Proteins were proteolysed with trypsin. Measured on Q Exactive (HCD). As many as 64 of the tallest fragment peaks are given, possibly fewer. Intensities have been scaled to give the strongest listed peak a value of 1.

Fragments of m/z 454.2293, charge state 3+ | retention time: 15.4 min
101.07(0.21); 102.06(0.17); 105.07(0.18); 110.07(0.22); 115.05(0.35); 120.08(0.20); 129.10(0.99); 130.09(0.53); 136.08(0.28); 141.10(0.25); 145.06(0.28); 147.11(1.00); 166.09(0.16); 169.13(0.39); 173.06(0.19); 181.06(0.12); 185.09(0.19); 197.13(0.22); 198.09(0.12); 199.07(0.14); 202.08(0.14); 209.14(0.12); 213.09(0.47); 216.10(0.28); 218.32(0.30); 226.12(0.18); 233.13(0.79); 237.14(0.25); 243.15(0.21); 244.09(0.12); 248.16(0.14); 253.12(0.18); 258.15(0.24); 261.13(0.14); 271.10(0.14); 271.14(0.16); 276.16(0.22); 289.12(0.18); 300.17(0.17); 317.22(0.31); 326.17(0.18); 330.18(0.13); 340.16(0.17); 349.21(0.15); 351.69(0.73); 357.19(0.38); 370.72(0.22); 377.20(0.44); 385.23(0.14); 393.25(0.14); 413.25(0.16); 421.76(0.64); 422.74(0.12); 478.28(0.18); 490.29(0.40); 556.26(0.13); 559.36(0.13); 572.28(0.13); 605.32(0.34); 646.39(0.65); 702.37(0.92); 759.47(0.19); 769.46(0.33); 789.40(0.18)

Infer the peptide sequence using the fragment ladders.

The precursor, m/z 454.2293 with charge state 3+, has neutral mass 1359.666 Da.

The y ladder begins at 19.018 (water plus a proton) and is read from the C-terminus:
y1 147.11: +128.09 = K
y2 276.16: +129.05 = E
y3 377.20: +101.04 = T
y4 490.29: +113.09 = L/I
y5 605.32: +115.03 = D
y6 702.37: +97.05 = P
y7 789.40: +87.03 = S
The whole peptide (MH+) lies 571.27 above the last y ion, matching an unresolved gap

From the N-terminus, the b series, with one proton (1.007) as its origin:
b ion 357.19: +356.18 = an unresolved gap
b ion 572.28: +215.09 = a gap, perhaps N + T, or Q + S

Together the steps give [356.18 Da][215.09 Da]SPDLTEK, with each open stretch written as its mass. Each L may be isoleucine.

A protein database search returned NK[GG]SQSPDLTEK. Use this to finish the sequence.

Gap 356.18 -> NK[GG] (356.181)
Gap 215.09 -> SQ (215.091)
Whole peptide: calculated 1359.663 Da, measured 1359.666.

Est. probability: 99%
Fragment annotation:
147.11 y1
129.10 y1-18
702.37 y6
351.69 y6^2+
130.09 y1-17
377.20 y3
490.29 y4
357.19 b2
605.32 y5
237.14 y4-17^2+
258.15 y2-18
276.16 y2
101.07 immonium Q
789.40 y7
326.17 int PDL
102.06 immonium E
340.16 b2-17
556.26 int PDLTE
572.28 b4